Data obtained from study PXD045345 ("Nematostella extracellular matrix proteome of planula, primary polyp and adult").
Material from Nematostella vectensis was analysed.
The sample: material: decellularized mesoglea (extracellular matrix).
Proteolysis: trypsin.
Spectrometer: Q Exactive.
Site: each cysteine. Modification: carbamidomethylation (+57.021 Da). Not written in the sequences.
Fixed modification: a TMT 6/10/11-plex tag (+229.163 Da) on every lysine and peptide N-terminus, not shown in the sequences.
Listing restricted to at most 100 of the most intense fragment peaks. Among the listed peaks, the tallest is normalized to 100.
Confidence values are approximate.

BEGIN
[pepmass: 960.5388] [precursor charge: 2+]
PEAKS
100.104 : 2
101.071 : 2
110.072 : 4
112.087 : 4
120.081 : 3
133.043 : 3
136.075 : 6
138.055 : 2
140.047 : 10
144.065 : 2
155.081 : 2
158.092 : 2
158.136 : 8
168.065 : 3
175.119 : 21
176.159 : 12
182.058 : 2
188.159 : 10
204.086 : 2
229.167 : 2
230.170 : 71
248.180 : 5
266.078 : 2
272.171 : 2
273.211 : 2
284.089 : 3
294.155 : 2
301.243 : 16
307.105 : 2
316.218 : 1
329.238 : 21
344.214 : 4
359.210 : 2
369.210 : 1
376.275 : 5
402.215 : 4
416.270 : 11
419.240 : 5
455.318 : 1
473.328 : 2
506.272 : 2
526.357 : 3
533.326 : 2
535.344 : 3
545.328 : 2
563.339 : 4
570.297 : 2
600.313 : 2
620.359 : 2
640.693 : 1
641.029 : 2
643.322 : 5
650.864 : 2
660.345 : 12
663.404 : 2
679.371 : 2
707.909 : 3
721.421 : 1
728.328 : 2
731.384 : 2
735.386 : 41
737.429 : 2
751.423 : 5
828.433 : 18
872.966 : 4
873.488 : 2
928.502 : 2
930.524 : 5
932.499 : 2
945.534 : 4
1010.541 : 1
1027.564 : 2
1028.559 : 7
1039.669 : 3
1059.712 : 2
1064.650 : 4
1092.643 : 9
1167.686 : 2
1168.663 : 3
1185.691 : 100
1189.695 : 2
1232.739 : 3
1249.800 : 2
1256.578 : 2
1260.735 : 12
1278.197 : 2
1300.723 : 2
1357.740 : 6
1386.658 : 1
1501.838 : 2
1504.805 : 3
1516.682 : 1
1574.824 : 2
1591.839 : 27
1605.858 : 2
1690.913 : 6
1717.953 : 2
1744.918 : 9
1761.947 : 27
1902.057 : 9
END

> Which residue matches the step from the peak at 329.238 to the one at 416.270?
A residue mass of 87.032, that of serine (S), matches the observed gap of 87.032.

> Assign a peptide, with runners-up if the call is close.
VSFGDKPAPGSPFR
Match confidence: 0.99

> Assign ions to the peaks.
ion	m/z
y9	1185.69
whole tag	230.17
b5	735.39
y13	1591.84
b1	329.24
y1	175.12
y8	828.43
a1	301.24
b8	1260.74
y6	660.35
b2	416.27
b6	1092.64
y11	1357.74
b11^2	751.42
y3	419.24
y6-NH3	643.32
y3-NH3	402.22
immonium R-NH3	112.09
a6	1064.65
b3	563.34
y12	1504.81
a3	535.34
a8	1232.74
y9-NH3	1168.66
internal KPA	526.36
immonium F	120.08
b10^2	707.91
y4	506.27
b7	1189.70
b11	1501.84
b13^2	873.49
b4	620.36
y13-NH3	1574.82
y7	731.38
y1-NH3	158.09
y9-H2O	1167.69
y10	1300.72
internal PG	155.08
y10^2	650.86
b3-H2O	545.33
y11^2	679.37
internal KP	455.32

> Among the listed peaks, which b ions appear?
b1, b2, b3, b4, b5, b6, b7, b8, b10, b11 and b13.

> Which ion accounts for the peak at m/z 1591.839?
m/z 1591.839: y13, the last 13 residues (SFGDKPAPGSPFR), charge 1+.